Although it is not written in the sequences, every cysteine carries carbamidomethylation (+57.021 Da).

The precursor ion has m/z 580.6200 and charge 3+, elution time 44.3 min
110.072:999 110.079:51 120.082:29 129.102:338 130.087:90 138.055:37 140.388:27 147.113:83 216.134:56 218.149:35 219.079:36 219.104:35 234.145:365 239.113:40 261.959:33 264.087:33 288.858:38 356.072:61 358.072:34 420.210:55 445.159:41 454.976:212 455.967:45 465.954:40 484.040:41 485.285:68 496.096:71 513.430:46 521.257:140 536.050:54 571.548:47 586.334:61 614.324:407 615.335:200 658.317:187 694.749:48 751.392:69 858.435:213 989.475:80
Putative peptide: RSLQEHMSIHTGESK [99%]
Chemical formula: C71H118N24O25S
Monoisotopic mass: 1738.8421 Da
Explained intensity: 72%
Bond coverage: 9 of 14
Observed mass: 1738.838 Da
Residues whose order the peaks leave open: R1-Q4, S8-I9, G12-E13
Assigned peaks:
ion	m/z
immonium H	110.07
b5	614.32
y2	234.15
y1-H2O	129.10
y8	858.44
y6	658.32
y5	521.26
y1-NH3	130.09
y1	147.11
y9	989.48
b6	751.39
b4	485.29
a5	586.33
y2-H2O	216.13
y4	420.21
int(HT)	239.11
int(MS)	219.08

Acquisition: Biological source: Homo sapiens. The sample: strain: HEK293T; material: cells; method: Q Exactive, data-dependent MS/MS. Protease for the digest: trypsin. For these spectra the fragmentation method was HCD.